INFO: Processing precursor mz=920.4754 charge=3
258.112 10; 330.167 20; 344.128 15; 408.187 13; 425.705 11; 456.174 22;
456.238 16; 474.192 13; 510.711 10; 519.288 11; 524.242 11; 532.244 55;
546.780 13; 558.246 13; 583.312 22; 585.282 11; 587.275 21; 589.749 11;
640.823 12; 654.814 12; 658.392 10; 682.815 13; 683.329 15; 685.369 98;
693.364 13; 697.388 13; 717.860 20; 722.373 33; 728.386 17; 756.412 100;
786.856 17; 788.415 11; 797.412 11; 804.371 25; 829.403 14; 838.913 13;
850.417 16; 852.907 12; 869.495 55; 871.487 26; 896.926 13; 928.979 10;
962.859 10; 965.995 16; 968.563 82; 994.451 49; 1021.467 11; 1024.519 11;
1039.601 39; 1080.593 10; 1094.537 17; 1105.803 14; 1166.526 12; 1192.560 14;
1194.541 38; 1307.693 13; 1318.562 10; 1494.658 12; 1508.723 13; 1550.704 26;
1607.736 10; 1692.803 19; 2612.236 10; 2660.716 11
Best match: ESQELAQHAAEIGADGIAVIAPFFFK (fairly high)
Modified residues: none
Elemental formula: C127H191N31O38
Theoretical neutral mass: 2758.3966 Da
Precursor mass error: +2.8 ppm
Bonds covered: 10 of 25
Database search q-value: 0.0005
From protein: N-acetylneuraminate lyase (Npl, Q9DCJ9)
Species: Mus musculus
Precursor neutral mass: 2758.404 Da
Stretches of unproven order: E1-L5, A6-A9, A10-E11, I12-D15, P22-K26
Annotation: {"456.17": "b4-H2O", "524.24": "b10-H2O^2", "587.28": "b5", "685.37": "y5", "756.41": "y6", "804.37": "b16^2", "869.50": "y7", "968.56": "y8", "994.45": "b9", "1039.60": "y9", "1194.54": "b11", "1307.69": "y12-NH3", "1550.70": "b15", "1607.74": "b16"}

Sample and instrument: Material from Mus musculus was analysed. Experimental condition: material: sperm from caudal epididymis; time: 8 weeks old; multiplexed genotypes: Tmem232 knockout and wild type. Proteolysis was carried out with trypsin. Source instrument: timsTOF Pro. Processing: isotope clusters collapsed and converted to charge 1; other peaks left as measured.